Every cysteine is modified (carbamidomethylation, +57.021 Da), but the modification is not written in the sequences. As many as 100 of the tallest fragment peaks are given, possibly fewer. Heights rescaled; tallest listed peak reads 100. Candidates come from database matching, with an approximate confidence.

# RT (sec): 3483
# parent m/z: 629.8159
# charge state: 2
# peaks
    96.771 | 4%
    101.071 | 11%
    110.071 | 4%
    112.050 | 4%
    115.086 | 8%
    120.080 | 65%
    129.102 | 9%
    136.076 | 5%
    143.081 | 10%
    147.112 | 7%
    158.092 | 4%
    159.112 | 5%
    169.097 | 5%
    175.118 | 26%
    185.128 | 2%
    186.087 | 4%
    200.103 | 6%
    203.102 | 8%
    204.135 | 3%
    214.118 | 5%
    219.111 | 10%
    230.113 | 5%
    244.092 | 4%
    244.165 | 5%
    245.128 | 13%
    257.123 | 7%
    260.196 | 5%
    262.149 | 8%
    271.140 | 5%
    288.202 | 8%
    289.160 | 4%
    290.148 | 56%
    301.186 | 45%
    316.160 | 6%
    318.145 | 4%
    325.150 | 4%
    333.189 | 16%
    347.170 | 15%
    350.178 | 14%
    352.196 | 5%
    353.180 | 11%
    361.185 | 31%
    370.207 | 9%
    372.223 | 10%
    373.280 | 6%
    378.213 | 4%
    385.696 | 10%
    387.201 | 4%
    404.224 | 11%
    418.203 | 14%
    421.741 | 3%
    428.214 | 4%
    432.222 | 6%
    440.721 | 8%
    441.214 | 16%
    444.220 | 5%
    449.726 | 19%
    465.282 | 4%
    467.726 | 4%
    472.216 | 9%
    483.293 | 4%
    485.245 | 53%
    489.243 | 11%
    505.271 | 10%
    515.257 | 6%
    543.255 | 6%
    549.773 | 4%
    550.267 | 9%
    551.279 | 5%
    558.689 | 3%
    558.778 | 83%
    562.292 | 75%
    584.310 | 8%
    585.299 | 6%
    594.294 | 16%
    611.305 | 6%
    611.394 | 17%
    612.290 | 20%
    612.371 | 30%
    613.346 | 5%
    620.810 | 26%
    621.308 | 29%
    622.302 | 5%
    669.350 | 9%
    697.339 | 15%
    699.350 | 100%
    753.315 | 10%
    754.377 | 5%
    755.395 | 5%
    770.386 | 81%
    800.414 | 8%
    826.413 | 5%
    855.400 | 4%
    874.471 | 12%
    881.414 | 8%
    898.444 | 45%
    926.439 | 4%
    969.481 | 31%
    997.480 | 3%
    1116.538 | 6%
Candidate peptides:
* AAFAQAHGTAASR: 99%
Calculated monoisotopic mass: 1257.6214 Da
Precursor error: -3.3 ppm
Intensity explained: 71%
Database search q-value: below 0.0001
Observed mass: 1257.617 Da
Residues the ladder does not order: none
Identified fragments: 175.118 y1; 262.149 y2; 333.189 y3; 404.224 y4; 505.271 y5; 562.292 y6; 699.350 y7; 350.178 y7 2+; 770.386 y8; 385.696 y8 2+; 898.444 y9; 449.726 y9 2+; 969.481 y10; 485.245 y10 2+; 558.778 y11 2+; 594.294 y12 2+; 143.081 b2; 290.148 b3; 361.185 b4; 489.243 b5; 697.339 b7; 855.400 b9; 926.439 b10; 997.480 b11; 158.092 y1-NH3; 316.160 y3-NH3; 387.201 y4-NH3; 881.414 y9-NH3; 440.721 y9-H2O 2+; 441.214 y9-NH3 2+; 549.773 y11-H2O 2+; 550.267 y11-NH3 2+; 472.216 b5-NH3; 543.255 b6-NH3; 115.086 a2; 620.810 precursor-H2O 2+; 200.103 AQ internal; 219.111 AF internal; 230.113 GTA internal; 271.140 AQA internal; 347.170 FAQ internal; 418.203 AFAQ internal; 101.071 imm Q; 110.071 imm H; 120.080 imm F; 621.308 precursor-H2O 2+ isotope

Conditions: The peptides result from digestion with trypsin. Spectra were recorded on Q Exactive using HCD fragmentation.